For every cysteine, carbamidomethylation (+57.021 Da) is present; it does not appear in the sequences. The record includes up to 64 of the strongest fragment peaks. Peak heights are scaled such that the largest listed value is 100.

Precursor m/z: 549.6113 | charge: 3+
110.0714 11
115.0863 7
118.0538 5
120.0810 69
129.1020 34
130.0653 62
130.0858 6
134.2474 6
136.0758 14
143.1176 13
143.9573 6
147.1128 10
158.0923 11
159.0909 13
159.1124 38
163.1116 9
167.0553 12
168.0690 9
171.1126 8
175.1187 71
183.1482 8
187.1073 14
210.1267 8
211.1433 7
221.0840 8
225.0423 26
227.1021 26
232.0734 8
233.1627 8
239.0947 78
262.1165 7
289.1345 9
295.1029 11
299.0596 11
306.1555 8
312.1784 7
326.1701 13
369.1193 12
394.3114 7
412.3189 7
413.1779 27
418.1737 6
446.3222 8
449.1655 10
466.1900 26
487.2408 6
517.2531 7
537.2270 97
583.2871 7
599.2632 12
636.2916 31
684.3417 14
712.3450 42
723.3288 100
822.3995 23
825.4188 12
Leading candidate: LPEWWLVSVACMR
Posterior probability: 99%
Lower-ranked matches: none found
Modified residues: only the fixed ones | Calculated monoisotopic mass: 1645.8109 Da | From protein: Acyl-coenzyme A synthetase ACSM5, mitochondrial (ACSM5, Q6NUN0) | Organism: Homo sapiens | Order not shown by the fragments: L1-P2, E3-W5
Peak identities: y1 175.1187, y2 306.1555, y3 466.1900, y4 537.2270, y5 636.2916, y6 723.3288, y7 822.3995, b2 211.1433, b5 712.3450, b6 825.4188, y1-NH3 158.0923, y2-NH3 289.1345, y3-NH3 449.1655, a2 183.1482, internal-VA-CO 143.1176, internal-VS-CO 159.1124, internal-VA 171.1126, internal-VS 187.1073, internal-PE 227.1021, internal-AC 232.0734, internal-SVAC 418.1737, internal-PEWW 599.2632, immonium W 159.0909

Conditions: Taxonomy: Homo sapiens. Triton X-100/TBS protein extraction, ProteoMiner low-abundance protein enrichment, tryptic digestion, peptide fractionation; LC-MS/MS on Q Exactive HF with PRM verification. Conditions of this sample: material: liver tissue; method: LC-MS/MS, Q Exactive HF. Digestion protease: trypsin. The peptide ions were fragmented by HCD.